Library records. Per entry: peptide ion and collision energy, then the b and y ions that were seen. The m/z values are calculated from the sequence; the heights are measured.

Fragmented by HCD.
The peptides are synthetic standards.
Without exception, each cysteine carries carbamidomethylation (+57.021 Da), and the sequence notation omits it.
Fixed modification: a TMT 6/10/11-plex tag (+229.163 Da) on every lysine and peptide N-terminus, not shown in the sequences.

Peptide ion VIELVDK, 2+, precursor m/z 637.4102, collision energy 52
329.24 = 999 = b1 / 376.28 = 440 = y1 / 442.32 = 330 = b2 / 491.30 = 110 = y2
571.37 = 430 = b3 / 590.37 = 50 = y3 / 684.45 = 60 = b4 / 703.46 = 30 = y4
832.50 = 10 = y5

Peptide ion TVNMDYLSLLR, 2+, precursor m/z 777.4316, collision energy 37
175.12 = 799 = y1 / 288.20 = 80 = y2 / 331.22 = 430 = b1 / 401.29 = 40 = y3
430.29 = 200 = b2 / 488.32 = 80 = y4 / 544.33 = 230 = b3 / 601.40 = 50 = y5
675.37 = 120 = b4 / 764.47 = 909 = y6 / 790.40 = 999 = b5 / 879.49 = 100 = y7
953.46 = 400 = b6 / 1010.53 = 100 = y8 / 1066.54 = 150 = b7 / 1124.58 = 210 = y9
1153.58 = 210 = b8 / 1223.65 = 230 = y10 / 1266.66 = 70 = b9 / 1379.74 = 130 = b10

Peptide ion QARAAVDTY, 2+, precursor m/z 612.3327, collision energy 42
182.08 = 210 = y1 / 283.13 = 100 = y2 / 328.71 = 50 = b4++ / 358.23 = 190 = b1
364.22 = 140 = b5++ / 413.76 = 90 = b6++ / 429.27 = 130 = b2 / 471.27 = 999 = b7++
521.80 = 60 = b8++ / 656.40 = 30 = b4 / 727.44 = 70 = b5 / 795.40 = 20 = y7
826.51 = 30 = b6 / 866.44 = 60 = y8 / 941.54 = 190 = b7

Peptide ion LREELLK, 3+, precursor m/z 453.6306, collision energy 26
250.18 = 182 = b2++ / 314.70 = 272 = b3++ / 376.28 = 908 = y1 / 379.22 = 999 = b4++
435.77 = 272 = b5++ / 489.36 = 999 = y2 / 492.31 = 272 = b6++ / 731.49 = 182 = y4
860.53 = 91 = y5

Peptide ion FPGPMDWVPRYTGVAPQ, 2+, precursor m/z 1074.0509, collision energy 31
147.08 = 80 = y1 / 244.13 = 440 = y2 / 315.17 = 100 = y3 / 377.24 = 999 = b1
474.29 = 40 = b2 / 531.31 = 90 = b3 / 706.87 = 30 = b10++ / 759.41 = 30 = b5
838.93 = 20 = b12++ / 867.44 = 40 = b13++ / 874.43 = 330 = b6 / 885.94 = 220 = y16++
916.97 = 110 = b14++ / 952.49 = 190 = b15++ / 988.52 = 180 = y9 / 1060.51 = 50 = b7
1087.59 = 50 = y10 / 1159.58 = 110 = b8 / 1256.63 = 10 = b9 / 1273.67 = 360 = y11
1388.70 = 50 = y12 / 1616.79 = 30 = y14 / 1673.81 = 30 = y15 / 1770.86 = 250 = y16
1903.97 = 20 = b15

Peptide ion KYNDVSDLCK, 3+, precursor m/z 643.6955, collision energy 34
268.66 = 20 = y2++ / 294.22 = 40 = b1++ / 325.20 = 20 = y3++ / 375.75 = 40 = b2++
376.28 = 110 = y1 / 432.77 = 70 = b3++ / 490.28 = 999 = b4++ / 536.31 = 160 = y2
539.82 = 170 = b5++ / 583.33 = 90 = b6++ / 587.43 = 10 = b1 / 640.85 = 400 = b7++
649.39 = 140 = y3 / 697.39 = 60 = b8++ / 764.42 = 40 = y4 / 777.41 = 10 = b9++
851.45 = 100 = y5 / 950.52 = 70 = y6 / 979.56 = 20 = b4

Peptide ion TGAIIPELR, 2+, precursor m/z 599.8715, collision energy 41
175.12 = 699 = y1 / 288.20 = 919 = y2 / 331.22 = 110 = b1 / 388.24 = 160 = b2
417.25 = 40 = y3 / 459.28 = 839 = b3 / 514.30 = 250 = y4 / 572.36 = 999 = b4
627.38 = 70 = y5 / 685.44 = 440 = b5 / 740.47 = 50 = y6 / 782.50 = 10 = b6
811.50 = 30 = y7 / 868.53 = 130 = y8 / 911.54 = 90 = b7

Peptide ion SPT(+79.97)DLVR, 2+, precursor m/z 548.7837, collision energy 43
175.12 = 999 = y1 / 274.19 = 90 = y2 / 317.20 = 460 = b1 / 387.27 = 799 = y3
414.26 = 20 = b2 / 502.30 = 70 = y4 / 710.30 = 30 = b4

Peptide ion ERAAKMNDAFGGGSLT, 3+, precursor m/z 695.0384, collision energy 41
120.07 = 330 = y1 / 233.15 = 140 = y2 / 258.16 = 60 = b2++ / 359.21 = 80 = b1
507.83 = 60 = b5++ / 515.31 = 50 = b2 / 573.35 = 50 = b6++ / 586.35 = 20 = b3
630.37 = 100 = b7++ / 657.39 = 30 = b4 / 687.88 = 999 = b8++ / 723.40 = 220 = b9++
796.93 = 90 = b10++ / 825.45 = 120 = b11++ / 853.96 = 140 = b12++ / 882.47 = 200 = b13++
925.98 = 40 = b14++ / 1374.76 = 20 = b8

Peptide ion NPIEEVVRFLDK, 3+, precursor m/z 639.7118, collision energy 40
344.21 = 999 = b1 / 376.28 = 879 = y1 / 441.27 = 100 = b2 / 454.28 = 40 = y5++
491.30 = 330 = y2 / 503.82 = 30 = y6++ / 553.35 = 240 = y7++ / 554.35 = 240 = b3
583.84 = 140 = b8++ / 604.39 = 300 = y3 / 617.87 = 220 = y8++ / 657.37 = 40 = b9++
682.39 = 100 = y9++ / 683.39 = 380 = b4 / 713.92 = 40 = b10++ / 738.93 = 60 = y10++
751.46 = 430 = y4 / 771.43 = 350 = b11++ / 787.46 = 749 = y11++ / 812.44 = 639 = b5
907.56 = 20 = y5 / 911.50 = 280 = b6 / 1006.62 = 20 = y6 / 1010.57 = 110 = b7
1363.78 = 60 = y9

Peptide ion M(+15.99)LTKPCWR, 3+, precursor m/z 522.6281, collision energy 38
175.12 = 446 = y1 / 309.64 = 21 = y4++ / 361.20 = 64 = y2 / 377.21 = 53 = b1
474.80 = 234 = b4++ / 488.27 = 999 = y5++ / 490.29 = 21 = b2 / 538.80 = 234 = y6++
595.34 = 340 = y7++ / 603.34 = 64 = b6++ / 618.28 = 244 = y4 / 975.54 = 11 = y5
1076.59 = 11 = y6

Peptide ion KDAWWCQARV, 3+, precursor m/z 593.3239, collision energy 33
118.09 = 20 = y1 / 274.19 = 10 = y2 / 294.22 = 60 = b1++ / 345.22 = 20 = y3
351.73 = 999 = b2++ / 387.25 = 190 = b3++ / 473.28 = 50 = y4 / 480.29 = 240 = b4++
573.33 = 190 = b5++ / 587.43 = 10 = b1 / 633.31 = 120 = y5 / 653.34 = 100 = b6++
702.46 = 10 = b2 / 717.37 = 110 = b7++ / 752.89 = 70 = b8++ / 773.49 = 20 = b3
819.39 = 110 = y6 / 959.57 = 20 = b4 / 1005.47 = 60 = y7 / 1076.51 = 160 = y8
1191.54 = 20 = y9

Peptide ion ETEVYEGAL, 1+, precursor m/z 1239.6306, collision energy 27
359.21 = 190 = b1 / 460.26 = 130 = b2 / 552.27 = 20 = y5 / 589.30 = 579 = b3
688.37 = 999 = b4 / 851.43 = 679 = b5 / 980.48 = 989 = b6 / 1037.50 = 410 = b7
1108.54 = 749 = b8

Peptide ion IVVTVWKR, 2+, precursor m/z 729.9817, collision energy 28
175.12 = 370 = y1 / 343.25 = 999 = b1 / 442.32 = 569 = b2 / 532.38 = 80 = y2
541.39 = 290 = b3 / 558.86 = 50 = y7++ / 642.44 = 210 = b4 / 642.93 = 170 = b7++
718.46 = 120 = y3 / 741.51 = 200 = b5 / 817.52 = 120 = y4 / 918.57 = 420 = y5
927.59 = 60 = b6 / 1017.64 = 500 = y6 / 1116.71 = 809 = y7 / 1284.84 = 360 = b7